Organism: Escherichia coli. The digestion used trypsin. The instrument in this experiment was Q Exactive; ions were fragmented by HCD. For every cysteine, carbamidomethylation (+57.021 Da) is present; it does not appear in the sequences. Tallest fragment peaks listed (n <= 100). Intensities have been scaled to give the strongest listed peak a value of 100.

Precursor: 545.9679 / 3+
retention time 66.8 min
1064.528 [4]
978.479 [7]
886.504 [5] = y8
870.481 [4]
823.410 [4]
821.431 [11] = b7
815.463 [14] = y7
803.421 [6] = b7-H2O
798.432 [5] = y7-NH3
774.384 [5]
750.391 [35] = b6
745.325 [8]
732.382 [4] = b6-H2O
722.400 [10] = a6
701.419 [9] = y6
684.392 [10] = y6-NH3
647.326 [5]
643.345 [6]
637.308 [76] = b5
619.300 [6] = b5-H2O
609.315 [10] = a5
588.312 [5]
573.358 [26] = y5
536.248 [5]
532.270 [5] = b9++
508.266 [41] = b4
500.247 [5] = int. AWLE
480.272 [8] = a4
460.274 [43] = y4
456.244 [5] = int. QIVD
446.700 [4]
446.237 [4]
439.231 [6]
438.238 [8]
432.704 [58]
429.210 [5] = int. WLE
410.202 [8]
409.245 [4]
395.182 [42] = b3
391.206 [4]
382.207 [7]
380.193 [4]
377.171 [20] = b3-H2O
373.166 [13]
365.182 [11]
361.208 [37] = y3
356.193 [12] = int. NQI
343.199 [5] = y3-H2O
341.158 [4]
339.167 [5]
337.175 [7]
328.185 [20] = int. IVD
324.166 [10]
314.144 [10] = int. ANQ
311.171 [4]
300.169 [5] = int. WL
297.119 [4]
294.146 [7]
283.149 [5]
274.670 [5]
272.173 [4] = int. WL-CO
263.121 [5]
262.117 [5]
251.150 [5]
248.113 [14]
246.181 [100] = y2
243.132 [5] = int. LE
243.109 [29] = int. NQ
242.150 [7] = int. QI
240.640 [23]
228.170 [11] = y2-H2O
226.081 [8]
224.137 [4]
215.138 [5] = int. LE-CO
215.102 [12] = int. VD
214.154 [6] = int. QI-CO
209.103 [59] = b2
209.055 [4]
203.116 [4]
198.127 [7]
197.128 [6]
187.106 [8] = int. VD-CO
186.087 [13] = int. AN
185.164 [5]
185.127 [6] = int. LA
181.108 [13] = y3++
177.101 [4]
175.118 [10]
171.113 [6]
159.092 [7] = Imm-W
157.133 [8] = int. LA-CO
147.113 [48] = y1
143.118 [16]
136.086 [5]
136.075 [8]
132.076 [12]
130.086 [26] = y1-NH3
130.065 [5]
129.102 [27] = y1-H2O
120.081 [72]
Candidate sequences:
1. HAWLELANQIVDVK, 0.99
Modifications: none; Calculated mass: 1634.8780 Da; Error: +2.3 ppm; Share of listed intensity explained: 65%; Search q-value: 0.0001; Source protein: Nickel-binding periplasmic protein (nikA, P33590); Residues: 120-133; Precursor neutral mass: 1634.882 Da; Order not shown by the fragments: H1-A2